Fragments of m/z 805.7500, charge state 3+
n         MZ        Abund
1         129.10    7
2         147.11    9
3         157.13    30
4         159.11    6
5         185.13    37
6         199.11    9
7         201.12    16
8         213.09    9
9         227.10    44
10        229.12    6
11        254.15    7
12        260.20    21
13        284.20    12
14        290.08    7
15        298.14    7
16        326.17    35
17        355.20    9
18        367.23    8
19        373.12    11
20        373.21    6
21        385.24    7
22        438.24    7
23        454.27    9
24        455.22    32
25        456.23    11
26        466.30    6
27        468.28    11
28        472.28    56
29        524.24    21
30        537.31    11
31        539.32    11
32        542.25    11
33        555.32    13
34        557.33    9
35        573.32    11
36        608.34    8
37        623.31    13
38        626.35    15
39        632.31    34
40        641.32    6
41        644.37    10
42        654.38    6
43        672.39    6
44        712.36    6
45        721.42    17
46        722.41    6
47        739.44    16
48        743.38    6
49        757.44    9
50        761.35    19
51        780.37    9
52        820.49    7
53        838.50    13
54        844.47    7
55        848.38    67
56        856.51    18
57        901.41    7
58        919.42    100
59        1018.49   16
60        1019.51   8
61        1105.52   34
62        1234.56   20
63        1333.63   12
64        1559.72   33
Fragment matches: y1+ +K = 147.11; y2+ +L = 260.20; y4+ +PD = 472.28; y5+ +C[+57.0215] = 632.31; y6+ +E = 761.35; y7+ +S = 848.38; y8+ +A = 919.42; y9+ +V = 1018.49; y10+ +S = 1105.52; y11+ +E = 1234.56; y12+ +V = 1333.63; y14+ +PE = 1559.72; y14++ = 780.37; b2+ +AI = 185.13; b3+ +V = 284.20; b4+ +T = 385.24; b6+ +TA = 557.33; b7+ +S = 644.37; b8+ +L = 757.44; b9+ +V = 856.51; y1-H2O+ = 129.10; y4-H2O+ = 454.27; y8-H2O+ = 901.41; b4-H2O+ = 367.23; b5-H2O+ = 468.28; b6-H2O+ = 539.32; b7-H2O+ = 626.35; b8-H2O+ = 739.44; b9-H2O+ = 838.50; a2+ = 157.13; int PE-CO = 199.11; int VT = 201.12; int PD = 213.09; int PE = 227.10; int EV = 229.12; int EC[+57.0215] = 290.08; int VPE = 326.17; int C[+57.0215]PD = 373.12; int VTTA = 373.21; int PEVE = 455.22
Sequences that fit:
1) AIVTTASLVPEVESVASEC[+57.0215]PDLK: 99%
Elemental formula: C104H175N25O38S | Calculated monoisotopic mass: 2414.2251 Da | Precursor error: +1.3 ppm | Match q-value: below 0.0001 | Protein: Acyl-coenzyme A synthetase ACSM1, mitochondrial (Acsm1, Q91VA0) | Residues: 157-179 | Taxon: Mus musculus | Neutral mass: 2414.228 Da

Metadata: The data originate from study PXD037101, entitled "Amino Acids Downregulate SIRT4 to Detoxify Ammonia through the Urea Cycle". The specimen is from Mus musculus. Experimental condition: material: liver; extract: carbamyl-lysine peptide immunoenrichment. The digesting enzyme was trypsin. Acquired on Orbitrap Fusion Lumos with HCD.